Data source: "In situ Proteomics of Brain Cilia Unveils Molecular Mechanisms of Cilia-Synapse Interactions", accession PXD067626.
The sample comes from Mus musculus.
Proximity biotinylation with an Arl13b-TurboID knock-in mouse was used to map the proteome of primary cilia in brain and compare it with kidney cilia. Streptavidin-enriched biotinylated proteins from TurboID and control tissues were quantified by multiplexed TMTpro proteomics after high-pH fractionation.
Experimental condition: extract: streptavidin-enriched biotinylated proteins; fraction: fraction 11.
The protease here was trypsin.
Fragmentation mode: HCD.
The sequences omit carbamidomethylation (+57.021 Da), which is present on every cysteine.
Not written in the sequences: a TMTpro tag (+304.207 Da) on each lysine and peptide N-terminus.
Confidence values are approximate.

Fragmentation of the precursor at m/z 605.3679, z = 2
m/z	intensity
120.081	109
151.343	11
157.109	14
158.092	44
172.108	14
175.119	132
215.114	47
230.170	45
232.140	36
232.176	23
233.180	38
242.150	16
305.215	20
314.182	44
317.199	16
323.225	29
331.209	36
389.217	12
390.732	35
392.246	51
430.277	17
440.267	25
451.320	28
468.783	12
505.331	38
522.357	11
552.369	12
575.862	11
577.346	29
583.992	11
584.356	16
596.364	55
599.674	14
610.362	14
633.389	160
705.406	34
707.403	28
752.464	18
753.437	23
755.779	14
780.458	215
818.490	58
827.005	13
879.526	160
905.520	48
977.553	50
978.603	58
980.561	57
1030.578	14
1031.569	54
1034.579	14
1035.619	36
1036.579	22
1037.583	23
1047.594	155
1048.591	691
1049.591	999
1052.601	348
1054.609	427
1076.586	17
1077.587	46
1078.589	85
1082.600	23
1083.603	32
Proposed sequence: SLQFVVGR (confident)
Molecular formula: C49[13C]7H93N13[15N]2O14 | Calculated monoisotopic mass: 1208.7202 Da | Bond coverage: 7 of 7 | From protein: Choline O-acetyltransferase (Chat, Q03059) | Residues: 318-325 | Organism: Mus musculus
Annotation:
120.081	109	immonium F
151.343	11	n/a
157.109	14	y1-H2O
158.092	44	y1-NH3
172.108	14	n/a
175.119	132	y1
215.114	47	y2-NH3
230.170	45	n/a
232.140	36	y2
232.176	23	n/a
233.180	38	n/a
242.150	16	n/a
305.215	20	cleaved tag
314.182	44	y3-NH3
317.199	16	n/a
323.225	29	n/a
331.209	36	y3
389.217	12	int. LQF
390.732	35	n/a
392.246	51	b1
430.277	17	y4
440.267	25	n/a
451.320	28	n/a
468.783	12	n/a
505.331	38	b2
522.357	11	n/a
552.369	12	n/a
575.862	11	n/a
577.346	29	y5
583.992	11	n/a
584.356	16	n/a
596.364	55	p-H2O++
599.674	14	n/a
610.362	14	n/a
633.389	160	b3
705.406	34	y6
707.403	28	n/a
752.464	18	a4
753.437	23	n/a
755.779	14	n/a
780.458	215	b4
818.490	58	y7
827.005	13	n/a
879.526	160	b5
905.520	48	n/a
977.553	50	n/a
978.603	58	b6
980.561	57	n/a
1030.578	14	n/a
1031.569	54	n/a
1034.579	14	n/a
1035.619	36	b7
1036.579	22	n/a
1037.583	23	n/a
1047.594	155	n/a
1048.591	691	n/a
1049.591	999	n/a
1052.601	348	n/a
1054.609	427	n/a
1076.586	17	n/a
1077.587	46	n/a
1078.589	85	n/a
1082.600	23	n/a
1083.603	32	n/a